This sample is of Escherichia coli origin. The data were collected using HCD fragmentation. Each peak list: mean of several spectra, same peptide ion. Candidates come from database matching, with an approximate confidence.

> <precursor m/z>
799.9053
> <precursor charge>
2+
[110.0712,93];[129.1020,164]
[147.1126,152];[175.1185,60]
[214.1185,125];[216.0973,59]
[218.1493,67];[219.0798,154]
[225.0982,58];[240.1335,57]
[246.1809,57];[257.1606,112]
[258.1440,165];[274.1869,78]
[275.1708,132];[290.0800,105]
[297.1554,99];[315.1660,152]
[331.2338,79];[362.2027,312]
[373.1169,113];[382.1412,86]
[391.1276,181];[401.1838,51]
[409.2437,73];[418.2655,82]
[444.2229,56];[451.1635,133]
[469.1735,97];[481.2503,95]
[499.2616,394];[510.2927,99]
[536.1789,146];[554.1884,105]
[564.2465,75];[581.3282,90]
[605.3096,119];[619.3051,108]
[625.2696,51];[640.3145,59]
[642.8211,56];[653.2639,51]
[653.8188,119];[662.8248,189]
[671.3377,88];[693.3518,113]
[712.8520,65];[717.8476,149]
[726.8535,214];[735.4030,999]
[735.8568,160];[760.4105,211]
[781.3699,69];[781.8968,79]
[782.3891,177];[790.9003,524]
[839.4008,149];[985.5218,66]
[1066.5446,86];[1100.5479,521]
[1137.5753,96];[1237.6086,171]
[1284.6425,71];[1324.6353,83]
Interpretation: GGVTFAARPQDHSQK
Confidence: 99%
Formula: C68H107N23O22
Explained intensity: 57%
Explained peaks: 147.1126 y1 | 275.1708 y2 | 362.2027 y3 | 499.2616 y4 | 839.4008 y7 | 1066.5446 y9 | 1137.5753 y10 | 1284.6425 y11 | 642.8211 y11(2+) | 693.3518 y12(2+) | 214.1185 b3 | 315.1660 b4 | 760.4105 b8 | 985.5218 b10 | 1100.5479 b11 | 1237.6086 b12 | 619.3051 b12(2+) | 1324.6353 b13 | 662.8248 b13(2+) | 726.8535 b14(2+) | 129.1020 y1-H2O | 257.1606 y2-H2O | 258.1440 y2-NH3 | 481.2503 y4-H2O | 297.1554 b4-H2O | 444.2229 b5-H2O | 653.8188 b13-H2O(2+) | 717.8476 b14-H2O(2+) | 790.9003 prec-H2O(2+) | 216.0973 internal SQ | 225.0982 internal HS | 110.0712 imm H